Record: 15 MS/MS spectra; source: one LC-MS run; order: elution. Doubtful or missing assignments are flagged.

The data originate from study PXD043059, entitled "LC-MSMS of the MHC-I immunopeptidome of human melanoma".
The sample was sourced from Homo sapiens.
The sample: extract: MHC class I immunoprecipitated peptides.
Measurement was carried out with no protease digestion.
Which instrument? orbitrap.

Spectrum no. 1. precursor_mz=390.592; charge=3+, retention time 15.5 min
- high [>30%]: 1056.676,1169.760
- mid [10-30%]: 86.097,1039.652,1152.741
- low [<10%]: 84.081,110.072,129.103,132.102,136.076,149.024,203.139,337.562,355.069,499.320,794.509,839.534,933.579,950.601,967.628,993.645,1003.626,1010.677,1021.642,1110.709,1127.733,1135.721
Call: RRKERLKAL 90%
Calculated mass: 1168.7517 Da; Explained intensity: 60%; From protein: Coiled-coil domain-containing protein 12 (CCDC12, Q8WUD4); Taxon: Homo sapiens
Assigned peaks: 1169.760: p; 86.097: imm. L/I; 84.081: imm. K-NH3; 950.601: b7-NH3; 967.628: b7; 1021.642: b8-NH3; 132.102: y1; 839.534: b6; 203.139: y2

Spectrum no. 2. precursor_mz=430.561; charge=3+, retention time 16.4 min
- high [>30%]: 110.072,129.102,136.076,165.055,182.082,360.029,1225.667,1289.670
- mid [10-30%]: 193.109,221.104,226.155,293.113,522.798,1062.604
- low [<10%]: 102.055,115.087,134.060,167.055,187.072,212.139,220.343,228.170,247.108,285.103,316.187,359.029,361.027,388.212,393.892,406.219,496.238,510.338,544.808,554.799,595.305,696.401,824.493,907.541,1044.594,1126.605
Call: HM(ox)KGPKVKGEY 90%
Calculated mass: 1288.6598 Da; Explained intensity: 49%; From protein: Neuroblast differentiation-associated protein AHNAK (AHNAK, Q09666); Taxon: Homo sapiens
Assigned peaks: 110.072: imm. H; 136.076: imm. Y; 1289.670: p; 182.082: y1; 221.104: b2-CH4SO; 293.113: y2-H2O; 595.305: y5; 496.238: y4; 285.103: b2; 1044.594: b10-CH4SO; 406.219: b4-CH4SO; 102.055: imm. E; 510.338: int. PKVKG; 554.799: b10^2+

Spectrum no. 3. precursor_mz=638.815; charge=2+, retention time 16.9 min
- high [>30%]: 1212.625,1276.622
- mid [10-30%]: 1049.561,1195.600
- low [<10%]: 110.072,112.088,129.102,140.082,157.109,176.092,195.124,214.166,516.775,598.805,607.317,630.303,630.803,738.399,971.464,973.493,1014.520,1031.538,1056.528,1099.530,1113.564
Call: RM(ox)PVSSQHRY 60%; alternatively anything else 40%
Assigned peaks: 1276.622: p; 973.493: y8; 110.072: imm. H; 1056.528: y9-CH4SO; 630.303: p-NH3^2+; 112.088: imm. R-NH3

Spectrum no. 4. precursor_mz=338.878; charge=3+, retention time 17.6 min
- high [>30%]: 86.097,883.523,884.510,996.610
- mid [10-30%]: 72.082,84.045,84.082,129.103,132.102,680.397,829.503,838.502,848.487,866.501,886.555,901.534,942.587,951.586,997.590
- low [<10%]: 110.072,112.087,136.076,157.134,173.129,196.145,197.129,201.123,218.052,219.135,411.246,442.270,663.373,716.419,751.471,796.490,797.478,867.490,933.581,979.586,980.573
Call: QQRKRVSL 90%
Calculated mass: 1013.6094 Da; Explained intensity: 44%; From protein: Nuclear mitotic apparatus protein 1 (NUMA1, Q14980); Taxon: Homo sapiens
Assigned peaks: 86.097: imm. L/I; 883.523: b7; 866.501: b7-NH3; 84.082: imm. K-NH3; 132.102: y1; 72.082: imm. V; 84.045: imm. Q-NH3; 886.555: y7; 680.397: b5-NH3; 201.123: y2-H2O; 442.270: b7^2+; 219.135: y2; 796.490: b6; 112.087: imm. R-NH3

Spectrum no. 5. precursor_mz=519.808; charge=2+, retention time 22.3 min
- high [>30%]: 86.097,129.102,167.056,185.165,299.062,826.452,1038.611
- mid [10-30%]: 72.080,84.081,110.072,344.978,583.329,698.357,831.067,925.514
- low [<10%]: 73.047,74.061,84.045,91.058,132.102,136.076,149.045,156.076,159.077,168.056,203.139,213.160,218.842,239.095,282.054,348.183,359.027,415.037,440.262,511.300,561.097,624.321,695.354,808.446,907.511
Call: LVKDRHSAL 99%
Calculated mass: 1037.5982 Da; Explained intensity: 62%; From protein: Solute carrier family 12 member 4 (SLC12A4, Q9UP95); Taxon: Homo sapiens
Assigned peaks: 826.452: y7; 185.165: a2; 86.097: imm. L/I; 1038.611: p; 925.514: y8; 698.357: y6; 84.081: imm. K-NH3; 72.080: imm. V; 110.072: imm. H; 583.329: y5; 907.511: b8; 213.160: b2; 159.077: int. SA; 132.102: y1; 203.139: y2; 808.446: y7-H2O

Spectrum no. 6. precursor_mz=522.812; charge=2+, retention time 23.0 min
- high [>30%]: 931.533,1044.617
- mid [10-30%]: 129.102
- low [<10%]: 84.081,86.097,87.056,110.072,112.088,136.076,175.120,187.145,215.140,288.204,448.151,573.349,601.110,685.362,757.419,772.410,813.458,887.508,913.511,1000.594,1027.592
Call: TLKERERL 90%
Calculated mass: 1043.6087 Da; Explained intensity: 60%; From protein: Septin-2 (SEPTIN2, Q15019); Taxon: Homo sapiens
Assigned peaks: 1044.617: p; 813.458: y6-NH3; 187.145: a2; 84.081: imm. K-NH3; 86.097: imm. L/I; 288.204: y2; 685.362: y5-NH3; 757.419: b6; 215.140: b2; 573.349: y4; 112.088: imm. R-NH3

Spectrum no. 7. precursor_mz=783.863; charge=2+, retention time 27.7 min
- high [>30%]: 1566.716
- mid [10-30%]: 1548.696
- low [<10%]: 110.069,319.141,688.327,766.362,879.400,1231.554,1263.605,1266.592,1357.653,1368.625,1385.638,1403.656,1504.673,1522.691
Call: TSDRLDRESTSHY 90%
Calculated mass: 1565.7070 Da; Explained intensity: 82%; From protein: Protocadherin Fat 1 (FAT1, Q14517); Taxon: Homo sapiens
Assigned peaks: 1566.716: p; 1385.638: b12; 1263.605: y10; 688.327: b6; 110.069: imm. H; 879.400: y7; 1357.653: a12; 319.141: y2; 1231.554: b11-NH3; 1368.625: b12-NH3

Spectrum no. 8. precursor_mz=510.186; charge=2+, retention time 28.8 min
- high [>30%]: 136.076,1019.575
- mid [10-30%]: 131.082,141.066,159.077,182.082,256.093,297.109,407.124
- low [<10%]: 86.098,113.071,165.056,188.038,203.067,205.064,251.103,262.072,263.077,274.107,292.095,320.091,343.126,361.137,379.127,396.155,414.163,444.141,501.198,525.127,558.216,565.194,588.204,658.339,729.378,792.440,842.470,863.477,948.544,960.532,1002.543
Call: GTDSASGM(ox)DY 99%
Calculated mass: 1018.3550 Da; Explained intensity: 51%; From protein: Dipeptidyl peptidase 1 (CTSC, P53634); Taxon: Homo sapiens
Assigned peaks: 136.076: imm. Y; 182.082: y1; 159.077: b2; 131.082: a2; 256.093: b3-H2O; 407.124: int. SGM(ox)D; 297.109: y2; 141.066: b2-H2O; 320.091: int. GM(ox)D; 343.126: b4-H2O; 205.064: int. GM(ox); 414.163: b5-H2O; 292.095: int. SGM(ox); 361.137: b4; 558.216: b7-H2O; 588.204: y5; 203.067: int. DS; 501.198: b6-H2O; 274.107: b3; 444.141: y3

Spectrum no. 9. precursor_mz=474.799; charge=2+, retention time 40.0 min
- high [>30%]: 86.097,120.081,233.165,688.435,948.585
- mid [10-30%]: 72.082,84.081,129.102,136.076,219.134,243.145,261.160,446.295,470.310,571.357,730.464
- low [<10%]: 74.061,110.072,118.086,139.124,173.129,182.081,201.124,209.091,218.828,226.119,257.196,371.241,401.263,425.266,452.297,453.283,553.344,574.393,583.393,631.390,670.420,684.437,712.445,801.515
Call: FINKKVTV 99%
Calculated mass: 947.5804 Da; Explained intensity: 84%; From protein: SH3 domain-binding protein 4 (SH3BP4, Q9P0V3); Taxon: Homo sapiens
Assigned peaks: 233.165: a2; 120.081: imm. F; 86.097: imm. L/I; 688.435: y6; 948.585: p; 219.134: y2; 72.082: imm. V; 470.310: int. NKKV; 84.081: imm. K-NH3; 261.160: b2; 243.145: int. NK; 730.464: b6; 446.295: y4; 118.086: y1; 371.241: int. NKK; 574.393: y5; 74.061: imm. T; 401.263: y7^2+; 201.124: y2-H2O; 670.420: y6-H2O; 801.515: y7; 712.445: b6-H2O; 631.390: b5; 257.196: int. KK

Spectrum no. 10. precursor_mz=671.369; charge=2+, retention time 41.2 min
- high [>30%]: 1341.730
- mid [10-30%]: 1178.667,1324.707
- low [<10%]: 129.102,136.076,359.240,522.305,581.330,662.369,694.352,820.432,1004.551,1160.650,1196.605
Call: KSLYRGDIARY 90%
Calculated mass: 1340.7201 Da; Explained intensity: 76%; From protein: Nuclear exosome regulator NRDE2 (NRDE2, Q9H7Z3); Taxon: Homo sapiens
Assigned peaks: 1341.730: p; 820.432: b7; 522.305: y4; 1160.650: b10; 136.076: imm. Y; 694.352: y6; 1196.605: y10-NH3; 662.369: p-H2O^2+; 1004.551: b9

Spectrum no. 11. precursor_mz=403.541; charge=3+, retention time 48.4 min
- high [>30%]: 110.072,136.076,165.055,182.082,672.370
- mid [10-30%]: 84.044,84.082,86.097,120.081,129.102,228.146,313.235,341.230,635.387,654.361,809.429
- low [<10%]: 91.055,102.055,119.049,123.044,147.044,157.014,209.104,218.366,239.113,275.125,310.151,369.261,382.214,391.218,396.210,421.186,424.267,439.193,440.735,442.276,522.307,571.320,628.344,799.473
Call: RAITETHAFY 99%
Calculated mass: 1207.5986 Da; Explained intensity: 72%; From protein: E3 ubiquitin-protein ligase MYLIP (MYLIP, Q8WY64); Taxon: Homo sapiens
Assigned peaks: 136.076: imm. Y; 110.072: imm. H; 182.082: y1; 672.370: b6; 86.097: imm. L/I; 120.081: imm. F; 341.230: b3; 809.429: b7; 228.146: b2; 313.235: a3; 84.044: imm. E-H2O; 654.361: b6-H2O; 102.055: imm. E; 239.113: int. TH; 424.267: b4-H2O; 310.151: int. THA; 571.320: b5; 396.210: b7-H2O^2+; 439.193: int. ETHA; 209.104: int. HA; 442.276: b4; 440.735: b8^2+

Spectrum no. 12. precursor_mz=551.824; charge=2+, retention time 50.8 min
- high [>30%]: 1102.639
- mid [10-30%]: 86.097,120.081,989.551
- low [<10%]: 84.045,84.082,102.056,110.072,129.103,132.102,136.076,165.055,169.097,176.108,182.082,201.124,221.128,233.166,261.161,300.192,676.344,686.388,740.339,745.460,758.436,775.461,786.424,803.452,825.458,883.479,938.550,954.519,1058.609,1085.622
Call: FLRTREPAL 98%
Calculated mass: 1101.6295 Da; Explained intensity: 69%; From protein: EP300-interacting inhibitor of differentiation 1 (EID1, Q9Y6B2); Taxon: Homo sapiens
Assigned peaks: 1102.639: p; 120.081: imm. F; 86.097: imm. L/I; 786.424: b6-NH3; 233.166: a2; 825.458: y7-NH3; 954.519: b8-NH3; 803.452: b6; 775.461: a6; 686.388: y6; 132.102: y1; 300.192: y3; 84.045: imm. E-H2O; 883.479: b7-NH3; 938.550: y8-NH3; 261.161: b2; 102.056: imm. E

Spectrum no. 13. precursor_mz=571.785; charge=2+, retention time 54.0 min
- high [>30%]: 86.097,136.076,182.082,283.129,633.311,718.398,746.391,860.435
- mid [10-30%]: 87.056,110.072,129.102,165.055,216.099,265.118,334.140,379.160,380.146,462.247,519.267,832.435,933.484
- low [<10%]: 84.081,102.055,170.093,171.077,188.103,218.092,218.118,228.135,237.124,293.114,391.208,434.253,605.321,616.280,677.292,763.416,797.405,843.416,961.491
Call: RSFAGNLNTY 99%
Calculated mass: 1141.5516 Da; Explained intensity: 83%; From protein: ATP-dependent 6-phosphofructokinase, platelet type (PFKP, Q01813); Taxon: Homo sapiens
Assigned peaks: 633.311: b6; 860.435: b8; 86.097: imm. L/I; 718.398: a7; 746.391: b7; 182.082: y1; 283.129: y2; 136.076: imm. Y; 87.056: imm. N; 519.267: b5; 462.247: b4; 216.099: int. NT; 380.146: y3-NH3; 379.160: y3-H2O; 265.118: y2-H2O; 391.208: b3; 961.491: b9; 188.103: int. NT-CO; 616.280: b6-NH3; 228.135: int. NL; 843.416: b8-NH3; 434.253: a4

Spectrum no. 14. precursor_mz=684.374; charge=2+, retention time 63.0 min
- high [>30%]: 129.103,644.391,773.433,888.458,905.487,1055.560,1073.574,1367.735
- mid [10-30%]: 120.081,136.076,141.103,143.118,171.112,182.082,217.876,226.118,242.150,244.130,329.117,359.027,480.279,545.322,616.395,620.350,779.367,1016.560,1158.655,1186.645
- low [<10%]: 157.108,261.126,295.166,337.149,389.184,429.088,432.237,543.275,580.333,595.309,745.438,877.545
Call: RQFLVEDKGLY 99%
Calculated mass: 1366.7245 Da; Explained intensity: 66%; From protein: Protein transport protein Sec24D (SEC24D, O94855); Taxon: Homo sapiens
Assigned peaks: 888.458: b7; 644.391: b5; 1367.735: p; 773.433: b6; 1055.560: b9-H2O; 1073.574: b9; 1016.560: b8; 545.322: b4; 136.076: imm. Y; 182.082: y1; 616.395: a5; 1186.645: b10; 143.118: int. GL-CO; 480.279: y4; 244.130: int. DK; 171.112: int. GL; 120.081: imm. F; 295.166: y2; 432.237: b3; 595.309: y5; 745.438: a6

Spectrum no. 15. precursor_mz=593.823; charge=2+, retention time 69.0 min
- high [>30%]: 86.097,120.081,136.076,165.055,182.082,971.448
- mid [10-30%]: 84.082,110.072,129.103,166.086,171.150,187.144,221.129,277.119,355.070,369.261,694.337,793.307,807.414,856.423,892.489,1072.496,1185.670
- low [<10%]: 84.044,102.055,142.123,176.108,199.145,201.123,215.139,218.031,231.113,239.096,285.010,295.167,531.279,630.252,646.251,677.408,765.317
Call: VVYKSSIDLY 90%
Calculated mass: 1185.6281 Da; Explained intensity: 39%; From protein: Coatomer subunit zeta-1 (COPZ1, P61923); Taxon: Homo sapiens
Assigned peaks: 86.097: imm. L/I; 182.082: y1; 136.076: imm. Y; 84.082: imm. K-NH3; 171.150: a2; 807.414: y7-H2O; 892.489: b8; 295.167: y2; 199.145: b2